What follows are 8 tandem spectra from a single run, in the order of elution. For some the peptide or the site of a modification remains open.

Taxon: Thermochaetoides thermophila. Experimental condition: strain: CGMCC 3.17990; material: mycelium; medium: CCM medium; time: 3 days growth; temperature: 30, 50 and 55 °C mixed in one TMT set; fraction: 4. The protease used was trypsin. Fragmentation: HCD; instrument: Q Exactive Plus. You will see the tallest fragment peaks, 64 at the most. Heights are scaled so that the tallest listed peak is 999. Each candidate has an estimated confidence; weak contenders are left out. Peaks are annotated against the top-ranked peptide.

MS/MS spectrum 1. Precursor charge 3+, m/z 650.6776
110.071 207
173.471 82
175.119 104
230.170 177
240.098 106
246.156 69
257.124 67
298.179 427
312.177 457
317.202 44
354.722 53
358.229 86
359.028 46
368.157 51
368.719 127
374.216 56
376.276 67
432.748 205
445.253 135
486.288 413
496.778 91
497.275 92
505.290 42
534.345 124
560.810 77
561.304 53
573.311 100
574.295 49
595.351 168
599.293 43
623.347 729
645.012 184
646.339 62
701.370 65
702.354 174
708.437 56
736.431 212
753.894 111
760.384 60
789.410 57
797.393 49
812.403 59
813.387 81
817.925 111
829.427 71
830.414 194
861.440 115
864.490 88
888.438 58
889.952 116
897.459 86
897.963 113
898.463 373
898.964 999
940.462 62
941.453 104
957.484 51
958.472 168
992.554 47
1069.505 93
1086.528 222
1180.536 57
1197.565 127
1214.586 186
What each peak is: [(175.12, "y1"), (246.16, "y2"), (374.22, "y3"), (445.25, "y4"), (574.30, "y5"), (702.35, "y6"), (830.41, "y7"), (958.47, "y8"), (1086.53, "y9"), (1214.59, "y10"), (358.23, "b1"), (486.29, "b2"), (623.35, "b3"), (312.18, "b3 2+"), (736.43, "b4"), (368.72, "b4 2+"), (864.49, "b5"), (432.75, "b5 2+"), (992.55, "b6"), (496.78, "b6 2+"), (560.81, "b7 2+"), (813.39, "y7-NH3"), (941.45, "y8-NH3"), (1069.51, "y9-NH3"), (1197.57, "y10-NH3"), (595.35, "a3"), (708.44, "a4"), (257.12, "internal-QQ"), (110.07, "imm(H)"), (230.17, "cleaved tag"), (497.28, "b6 2+ isotope")]
Interpretation: [+229.1629]-QQHIQQQQQQ[+0.9840]AQAR
Probability: 0.50
Also possible: [+229.1629]-QQHIQQQQQ[+0.9840]QAQAR, 0.40; [+229.1629]-QQHIQQQQ[+0.9840]QQAQAR, 0.05
The fragments leave the site open.
Protein: Putative specific RNA polymerase II transcription factor (CTHT_0041170, G0SA66)

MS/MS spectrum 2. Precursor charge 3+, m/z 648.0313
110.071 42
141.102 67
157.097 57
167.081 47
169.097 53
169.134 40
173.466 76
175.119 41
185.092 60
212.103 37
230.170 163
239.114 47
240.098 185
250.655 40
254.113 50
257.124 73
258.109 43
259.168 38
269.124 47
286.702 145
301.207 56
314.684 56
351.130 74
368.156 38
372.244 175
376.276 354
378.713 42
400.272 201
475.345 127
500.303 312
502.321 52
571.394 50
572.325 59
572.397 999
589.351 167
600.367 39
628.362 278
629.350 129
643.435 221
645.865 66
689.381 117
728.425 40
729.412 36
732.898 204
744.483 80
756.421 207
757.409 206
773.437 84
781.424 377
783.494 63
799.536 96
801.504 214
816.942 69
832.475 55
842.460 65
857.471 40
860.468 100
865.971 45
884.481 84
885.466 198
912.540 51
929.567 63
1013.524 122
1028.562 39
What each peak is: [(376.28, "y1"), (475.35, "y2"), (572.40, "y3"), (286.70, "y3 2+"), (643.44, "y4"), (744.48, "y5"), (801.50, "y6"), (929.57, "y7"), (301.21, "b1"), (372.24, "b2"), (500.30, "b3"), (628.36, "b4"), (756.42, "b5"), (885.47, "b6"), (1013.52, "b7"), (783.49, "y6-H2O"), (912.54, "y7-NH3"), (600.37, "a4"), (728.43, "a5"), (857.47, "a6"), (141.10, "internal-AP-CO"), (169.10, "internal-AP"), (257.12, "internal-QQ"), (258.11, "internal-QQ[+0.9840]"), (230.17, "cleaved tag")]
Interpretation: [+229.1629]-AAQQQQ[+0.9840]QQGTAPVK[+229.1629]
Probability: 0.55
Also possible: [+229.1629]-AAQQQQQ[+0.9840]QGTAPVK[+229.1629], 0.35
The fragments leave the site open.
Protein: ATP synthase F(0) complex subunit e, mitochondrial (CTHT_0056980, G0SCF0)

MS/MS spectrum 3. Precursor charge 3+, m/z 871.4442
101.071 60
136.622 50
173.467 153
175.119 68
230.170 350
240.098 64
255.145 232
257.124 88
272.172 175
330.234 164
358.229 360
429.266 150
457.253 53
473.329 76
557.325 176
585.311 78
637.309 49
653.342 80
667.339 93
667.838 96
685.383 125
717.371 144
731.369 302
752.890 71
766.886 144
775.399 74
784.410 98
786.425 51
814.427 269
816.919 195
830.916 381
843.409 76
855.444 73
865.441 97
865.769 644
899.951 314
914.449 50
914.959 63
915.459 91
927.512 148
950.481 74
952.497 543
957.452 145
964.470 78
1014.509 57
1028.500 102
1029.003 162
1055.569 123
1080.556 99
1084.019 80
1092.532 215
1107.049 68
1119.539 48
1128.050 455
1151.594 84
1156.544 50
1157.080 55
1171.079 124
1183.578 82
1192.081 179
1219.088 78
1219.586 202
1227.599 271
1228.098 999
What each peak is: no assignments
Interpretation: no reliable match

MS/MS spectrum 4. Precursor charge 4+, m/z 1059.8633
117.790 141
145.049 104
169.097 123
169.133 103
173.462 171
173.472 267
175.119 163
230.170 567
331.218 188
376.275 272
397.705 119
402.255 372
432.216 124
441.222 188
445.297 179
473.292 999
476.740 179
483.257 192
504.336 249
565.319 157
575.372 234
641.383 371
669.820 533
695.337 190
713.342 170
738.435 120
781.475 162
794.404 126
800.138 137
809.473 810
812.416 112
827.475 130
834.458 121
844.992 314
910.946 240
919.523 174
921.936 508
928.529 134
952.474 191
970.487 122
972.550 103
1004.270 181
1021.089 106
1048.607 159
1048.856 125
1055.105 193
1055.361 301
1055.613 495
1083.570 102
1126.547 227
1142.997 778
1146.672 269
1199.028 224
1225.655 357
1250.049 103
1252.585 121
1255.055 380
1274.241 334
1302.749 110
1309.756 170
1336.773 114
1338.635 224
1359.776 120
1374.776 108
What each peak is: [(175.12, "y1"), (827.48, "y8"), (928.53, "y9"), (1225.66, "y12"), (919.52, "y16 2+"), (1146.67, "y18 2+"), (1274.24, "y21 2+"), (1309.76, "y22 2+"), (1143.00, "y27 3+"), (1199.03, "y29 3+"), (1255.06, "y31 3+"), (331.22, "b1"), (402.26, "b2"), (473.29, "b3"), (641.38, "b5"), (738.44, "b6"), (809.47, "b7"), (844.99, "b13 2+"), (972.55, "b16 2+"), (800.14, "b18 3+"), (1004.27, "b22 3+"), (445.30, "a3"), (781.48, "a7"), (1055.11, "parent-H2O 4+"), (1055.36, "parent-NH3 4+"), (169.10, "internal-AP"), (230.17, "cleaved tag"), (1055.61, "parent-NH3 4+ isotope")]
Interpretation: [+229.1629]-TAAPAPAPPK[+229.1629]QEAPASPK[+229.1629]PASK[+229.1629]PAETPAVTLGNR via the M+1 peak
Probability: 0.90
Mods: a TMT 6/10/11-plex tag on the N-terminus, a TMT 6/10/11-plex tag on K10, a TMT 6/10/11-plex tag on K18 and a TMT 6/10/11-plex tag on K22 | Theoretical neutral mass: 4234.4249 Da | Protein: dihydrolipoyllysine-residue succinyltransferase (CTHT_0048180, G0SAX9)

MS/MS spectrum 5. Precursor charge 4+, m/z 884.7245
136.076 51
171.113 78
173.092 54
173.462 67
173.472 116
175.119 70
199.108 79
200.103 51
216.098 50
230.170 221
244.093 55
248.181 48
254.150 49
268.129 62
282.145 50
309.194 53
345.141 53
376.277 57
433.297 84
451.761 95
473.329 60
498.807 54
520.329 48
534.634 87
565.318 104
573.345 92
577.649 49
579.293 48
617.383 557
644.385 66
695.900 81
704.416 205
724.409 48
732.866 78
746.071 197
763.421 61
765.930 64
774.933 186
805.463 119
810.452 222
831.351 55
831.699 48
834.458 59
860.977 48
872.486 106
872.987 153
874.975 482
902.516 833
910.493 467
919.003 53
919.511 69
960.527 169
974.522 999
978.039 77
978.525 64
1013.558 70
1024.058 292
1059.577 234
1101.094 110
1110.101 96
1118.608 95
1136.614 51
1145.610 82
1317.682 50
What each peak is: no assignments
Interpretation: none found

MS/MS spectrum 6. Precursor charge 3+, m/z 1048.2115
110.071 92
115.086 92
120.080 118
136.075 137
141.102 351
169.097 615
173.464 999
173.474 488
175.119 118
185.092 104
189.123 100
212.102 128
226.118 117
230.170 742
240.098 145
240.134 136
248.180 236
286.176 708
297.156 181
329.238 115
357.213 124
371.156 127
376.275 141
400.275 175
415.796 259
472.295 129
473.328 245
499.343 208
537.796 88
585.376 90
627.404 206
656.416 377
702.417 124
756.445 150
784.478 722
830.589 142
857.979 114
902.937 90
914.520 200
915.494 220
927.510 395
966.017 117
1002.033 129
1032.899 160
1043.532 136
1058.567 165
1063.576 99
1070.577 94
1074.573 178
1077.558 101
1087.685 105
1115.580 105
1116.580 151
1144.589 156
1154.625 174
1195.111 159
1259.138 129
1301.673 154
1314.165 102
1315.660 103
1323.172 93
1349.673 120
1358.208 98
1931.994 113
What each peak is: [(189.12, "y2"), (286.18, "y3"), (357.21, "y4"), (329.24, "b1"), (400.28, "b2"), (499.34, "b3"), (627.40, "b4"), (756.45, "b5"), (927.51, "b7"), (1074.57, "b8"), (857.98, "b11 2+"), (915.49, "b12 2+"), (966.02, "b13 2+"), (1115.58, "b16 2+"), (1314.17, "b20-NH3 2+"), (1349.67, "b21-NH3 2+"), (240.13, "internal-AAP"), (120.08, "imm(F)"), (230.17, "cleaved tag")]
Interpretation: [+229.1629]-VAVQEGNFPE[+57.0215]K[+229.1629]DTANNGTQQAAAPAV
Probability: 0.70

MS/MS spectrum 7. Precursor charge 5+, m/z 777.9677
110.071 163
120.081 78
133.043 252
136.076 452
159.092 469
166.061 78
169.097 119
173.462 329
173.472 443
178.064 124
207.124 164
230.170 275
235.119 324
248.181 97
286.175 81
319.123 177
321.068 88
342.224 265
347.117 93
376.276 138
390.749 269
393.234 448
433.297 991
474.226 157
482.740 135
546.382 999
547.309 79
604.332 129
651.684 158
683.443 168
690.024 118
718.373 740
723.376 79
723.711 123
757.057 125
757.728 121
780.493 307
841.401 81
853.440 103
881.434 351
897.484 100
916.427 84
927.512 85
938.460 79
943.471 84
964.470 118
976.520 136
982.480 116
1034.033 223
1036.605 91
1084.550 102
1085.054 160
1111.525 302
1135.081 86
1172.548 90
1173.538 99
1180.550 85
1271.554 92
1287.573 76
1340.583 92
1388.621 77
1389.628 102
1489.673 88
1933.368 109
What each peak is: [(376.28, "y1"), (433.30, "y2"), (546.38, "y3"), (683.44, "y4"), (342.22, "y4 2+"), (780.49, "y5"), (390.75, "y5 2+"), (1036.61, "y8"), (897.48, "y15 2+"), (976.52, "y17 2+"), (1034.03, "y18 2+"), (1084.55, "y19 2+"), (723.38, "y19 3+"), (1135.08, "y20 2+"), (757.06, "y20 3+"), (393.23, "b1"), (547.31, "b3"), (604.33, "b4"), (718.37, "b5"), (881.43, "b6"), (982.48, "b7"), (1111.53, "b8"), (1271.55, "b9"), (964.47, "b7-H2O"), (853.44, "a6"), (207.12, "internal-PH-CO"), (235.12, "internal-PH"), (319.12, "internal-C[+57.0215]W-CO"), (321.07, "internal-C[+57.0215]C[+57.0215]"), (347.12, "internal-C[+57.0215]W"), (110.07, "imm(H)"), (120.08, "imm(F)"), (133.04, "imm(C(cam))"), (136.08, "imm(Y)"), (159.09, "imm(W)"), (230.17, "cleaved tag"), (723.71, "y19 3+ isotope"), (1085.05, "y19 2+ isotope")]
Interpretation: [+229.1629]-YPGGNYTEC[+57.0215]C[+57.0215]WTTN[+0.9840]GTGQFRPGDAANPHIGK[+229.1629]
Probability: 0.90
Mods: a TMT 6/10/11-plex tag on the N-terminus, carbamidomethylation on C9, carbamidomethylation on C10, deamidation on N14 and a TMT 6/10/11-plex tag on K31 | Theoretical neutral mass: 3884.8041 Da | Precursor mass error: -0.5 ppm | Protein: ATP phosphoribosyltransferase (CTHT_0031930, G0S4W7)

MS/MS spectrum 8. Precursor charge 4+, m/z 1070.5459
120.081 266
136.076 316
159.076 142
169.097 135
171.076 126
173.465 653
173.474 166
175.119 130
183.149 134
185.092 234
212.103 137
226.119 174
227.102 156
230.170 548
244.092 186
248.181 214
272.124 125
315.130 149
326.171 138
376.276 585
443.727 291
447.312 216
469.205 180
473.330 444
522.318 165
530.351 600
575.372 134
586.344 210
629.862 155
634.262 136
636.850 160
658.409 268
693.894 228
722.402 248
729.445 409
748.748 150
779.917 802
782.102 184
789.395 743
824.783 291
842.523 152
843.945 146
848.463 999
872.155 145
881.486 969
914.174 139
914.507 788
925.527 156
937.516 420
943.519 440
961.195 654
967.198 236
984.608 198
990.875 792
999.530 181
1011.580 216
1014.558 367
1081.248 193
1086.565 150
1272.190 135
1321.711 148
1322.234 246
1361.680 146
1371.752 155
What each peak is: [(522.32, "b5 2+"), (586.34, "b6 2+"), (629.86, "b7 2+"), (693.89, "b8 2+"), (722.40, "b9 2+"), (779.92, "b10 2+"), (843.95, "b12 2+"), (748.75, "b15 3+"), (824.78, "b17 3+"), (1272.19, "b18 2+"), (848.46, "b18 3+"), (1321.71, "b19 2+"), (881.49, "b19 3+"), (914.51, "b20 3+"), (943.52, "b21 3+"), (967.20, "b22 3+"), (990.88, "b23 3+"), (1014.56, "b24 3+"), (1081.25, "b26 3+"), (244.09, "internal-N[+0.9840]GA"), (272.12, "internal-AAE"), (315.13, "internal-AQD"), (230.17, "cleaved tag")]
Interpretation: [+229.1629]-K[+229.1629]AEQQQSQGN[+0.9840]GAAEK[+229.1629]VEAVVSAAAAESTTTSAQDLD
Probability: 0.90
Mods: a TMT 6/10/11-plex tag on the N-terminus, a TMT 6/10/11-plex tag on K1, deamidation on N10 and a TMT 6/10/11-plex tag on K15 | Theoretical neutral mass: 4278.1708 Da | Precursor mass error: -3.8 ppm | Protein: Putative phosphatidylinositol transporter protein (CTHT_0017550, G0S2K5)